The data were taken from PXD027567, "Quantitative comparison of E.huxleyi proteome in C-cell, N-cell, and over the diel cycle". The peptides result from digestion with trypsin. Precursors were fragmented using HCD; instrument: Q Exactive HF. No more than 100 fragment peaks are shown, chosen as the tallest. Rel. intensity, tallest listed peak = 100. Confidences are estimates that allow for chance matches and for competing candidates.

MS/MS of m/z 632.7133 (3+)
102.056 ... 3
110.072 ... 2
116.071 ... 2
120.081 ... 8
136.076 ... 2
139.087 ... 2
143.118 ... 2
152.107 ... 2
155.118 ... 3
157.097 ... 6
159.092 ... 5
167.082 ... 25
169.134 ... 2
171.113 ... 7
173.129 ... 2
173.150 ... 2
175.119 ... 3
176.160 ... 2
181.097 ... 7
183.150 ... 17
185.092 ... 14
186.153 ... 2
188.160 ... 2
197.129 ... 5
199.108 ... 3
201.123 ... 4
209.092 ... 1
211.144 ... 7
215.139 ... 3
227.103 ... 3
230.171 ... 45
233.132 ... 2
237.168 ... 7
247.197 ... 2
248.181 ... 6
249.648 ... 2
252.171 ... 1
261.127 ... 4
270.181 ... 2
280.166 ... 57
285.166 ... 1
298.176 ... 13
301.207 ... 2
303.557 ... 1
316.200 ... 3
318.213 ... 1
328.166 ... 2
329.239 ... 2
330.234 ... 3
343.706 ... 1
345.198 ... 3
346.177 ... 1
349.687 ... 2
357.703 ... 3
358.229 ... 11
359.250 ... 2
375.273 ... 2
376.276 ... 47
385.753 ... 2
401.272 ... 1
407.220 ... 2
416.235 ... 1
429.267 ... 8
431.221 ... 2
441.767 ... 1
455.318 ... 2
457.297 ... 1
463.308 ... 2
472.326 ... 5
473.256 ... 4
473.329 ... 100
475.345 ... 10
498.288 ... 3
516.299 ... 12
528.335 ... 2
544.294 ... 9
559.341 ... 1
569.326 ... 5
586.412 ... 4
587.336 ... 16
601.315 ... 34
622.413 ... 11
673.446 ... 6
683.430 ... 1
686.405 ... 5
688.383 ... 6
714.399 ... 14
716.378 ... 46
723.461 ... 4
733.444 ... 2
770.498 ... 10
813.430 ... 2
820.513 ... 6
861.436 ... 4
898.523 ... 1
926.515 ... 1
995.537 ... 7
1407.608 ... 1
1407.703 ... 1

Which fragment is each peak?
473.329: y2
280.166: int(PLS-H2O)
376.276: y1
716.378: b5
230.171: whole tag
587.336: b4
298.176: int(PLS)
516.299: b3
358.229: b1
770.498: y5
429.267: b2
995.537: b8-H2O
237.168: y2++
688.383: a5
673.446: y4
569.326: b4-H2O
586.412: y3
102.056: imm. E
498.288: b3-H2O
330.234: a1
455.318: y2-H2O
359.250: y1-NH3
385.753: y5++
813.430: b6
559.341: a4
926.515: b7
898.523: a7
401.272: a2

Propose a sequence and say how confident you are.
{"[TMT6plex]-QASAEPLSLPSLPK[TMT6plex]": 0.99}